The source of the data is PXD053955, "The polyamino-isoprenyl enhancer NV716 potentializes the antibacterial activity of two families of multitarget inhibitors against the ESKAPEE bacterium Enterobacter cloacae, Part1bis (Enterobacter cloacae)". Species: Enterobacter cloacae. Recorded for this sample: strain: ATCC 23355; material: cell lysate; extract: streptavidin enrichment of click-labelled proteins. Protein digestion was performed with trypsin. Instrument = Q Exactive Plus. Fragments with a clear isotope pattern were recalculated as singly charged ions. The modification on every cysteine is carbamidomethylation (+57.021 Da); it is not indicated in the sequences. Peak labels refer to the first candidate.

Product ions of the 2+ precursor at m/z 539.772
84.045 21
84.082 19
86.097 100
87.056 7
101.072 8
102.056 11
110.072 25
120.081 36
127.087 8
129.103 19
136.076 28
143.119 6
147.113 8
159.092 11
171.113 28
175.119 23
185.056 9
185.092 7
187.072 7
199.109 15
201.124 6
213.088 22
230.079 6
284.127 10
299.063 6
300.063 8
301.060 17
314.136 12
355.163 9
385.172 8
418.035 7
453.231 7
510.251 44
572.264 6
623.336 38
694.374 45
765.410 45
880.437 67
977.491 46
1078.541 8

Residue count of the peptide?
Length: 10 residues.

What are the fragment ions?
{"y1+ +R": 175.119, "y3+ +FM": 453.231, "y4+ +G": 510.251, "y5+ +L": 623.336, "y6+ +A": 694.374, "y7+ +A": 765.410, "y8+ +D": 880.437, "y9+ +P": 977.491, "b2+ +TP": 199.109, "b3+ +D": 314.136, "b4+ +A": 385.172, "a2+": 171.113, "p+": 1078.541, "internal PD-CO": 185.092, "internal DA": 187.072, "internal PD": 213.088, "internal PDA": 284.127, "internal PDAA": 355.163, "Imm-L/I": 86.097, "Imm-F": 120.081}

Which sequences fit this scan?
* TPDAALGFMR: 0.99

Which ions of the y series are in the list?
y1, y3, y4, y5, y6, y7, y8 and y9.